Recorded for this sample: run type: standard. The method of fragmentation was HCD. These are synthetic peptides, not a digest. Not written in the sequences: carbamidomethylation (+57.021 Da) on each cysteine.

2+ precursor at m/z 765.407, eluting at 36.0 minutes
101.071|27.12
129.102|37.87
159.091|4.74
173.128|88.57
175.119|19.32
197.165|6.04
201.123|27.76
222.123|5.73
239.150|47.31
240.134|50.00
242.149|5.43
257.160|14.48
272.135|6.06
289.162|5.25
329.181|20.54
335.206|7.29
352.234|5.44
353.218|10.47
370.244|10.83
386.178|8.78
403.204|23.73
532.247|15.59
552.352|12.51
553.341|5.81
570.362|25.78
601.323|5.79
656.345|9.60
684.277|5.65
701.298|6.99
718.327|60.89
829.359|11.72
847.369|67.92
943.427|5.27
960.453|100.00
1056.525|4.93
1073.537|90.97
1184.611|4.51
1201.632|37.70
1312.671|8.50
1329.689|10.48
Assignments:
y1 +R 175.12
y2 +N 289.16
y3 +N 403.20
y4 +E 532.25
y5 +W 718.33
y6 +E 847.37
y7 +I 960.45
y8 +L 1073.54
y9 +K 1201.63
y9^2 601.32
y10 +Q 1329.69
b2 +SI 201.12
b3 +Q 329.18
b5 +KL 570.36
y2-17 272.14
y3-17 386.18
y5-17 701.30
y6-18 829.36
y7-17 943.43
y9-17 1184.61
y10-17 1312.67
y10-18^2 656.35
b5-18 552.35
a2 173.13
int. IQ 242.15
int. QK 257.16
int. IQK 370.24
immonium Q 101.07
immonium W 159.09
Interpretation: SIQKLIEWENNR
Conf.: 99%
Molecular formula: C67H108N20O21; Calculated monoisotopic mass: 1528.7998 Da; Bonds covered: 10 of 11